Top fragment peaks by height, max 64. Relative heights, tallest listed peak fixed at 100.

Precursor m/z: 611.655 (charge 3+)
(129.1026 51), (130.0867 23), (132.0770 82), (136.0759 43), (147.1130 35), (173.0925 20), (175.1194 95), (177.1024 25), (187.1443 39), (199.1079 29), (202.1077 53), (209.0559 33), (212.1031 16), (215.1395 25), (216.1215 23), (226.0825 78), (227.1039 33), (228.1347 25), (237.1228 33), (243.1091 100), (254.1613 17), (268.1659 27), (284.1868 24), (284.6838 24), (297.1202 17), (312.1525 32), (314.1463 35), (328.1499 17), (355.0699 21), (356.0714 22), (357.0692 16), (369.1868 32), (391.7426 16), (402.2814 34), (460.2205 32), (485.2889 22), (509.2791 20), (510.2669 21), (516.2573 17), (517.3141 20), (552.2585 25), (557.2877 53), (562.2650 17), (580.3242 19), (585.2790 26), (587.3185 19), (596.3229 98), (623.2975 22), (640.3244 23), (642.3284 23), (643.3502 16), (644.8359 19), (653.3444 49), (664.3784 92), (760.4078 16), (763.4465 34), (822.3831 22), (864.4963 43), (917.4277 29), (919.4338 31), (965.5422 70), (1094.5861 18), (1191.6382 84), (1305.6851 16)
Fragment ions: y_1+ +R = 175.12, y_3+ +VK = 402.28, y_4+ +D = 517.31, y_5+ +F = 664.38, y_6+ +V = 763.45, y_7+ +T = 864.50, y_8+ +T = 965.54, y_9+ +E = 1094.59, y_10+ +P = 1191.64, y_10++ = 596.32, y_11+ +N = 1305.69, y_11++ = 653.34, y_13++ +TI = 760.41, b_2+ +NQ = 243.11, b_3+ +A = 314.15, y_10-H2O++ = 587.32, y_11-NH3++ = 644.84, b_2-NH3+ = 226.08, b_3-NH3+ = 297.12, b_5-H2O+ = 510.27, internal AT = 173.09, internal TI-CO = 187.14, internal PE-CO = 199.11, internal NP = 212.10, internal TI = 215.14, internal PE = 227.10, internal IN = 228.13, internal PET = 328.15
Assignment: NQATINPETTVFDVKR
Confidence: 99%
Elemental formula: C79H129N23O27 | Monoisotopic mass: 1831.9428 Da | Share of listed intensity explained: 53% | Cleavages seen: 12 of 15 | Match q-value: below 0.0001 | Precursor neutral mass: 1831.943 Da

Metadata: Biological source: Ectocarpus siliculosus. Conditions of this sample: strain: Ec32; material: histones from isolated nuclei; extract: acid-extracted histones, SDS-PAGE gel band, protease digest. The enzyme used for digestion was trypsin. Spectra were acquired by HCD fragmentation; the instrument was Q Exactive HF-X.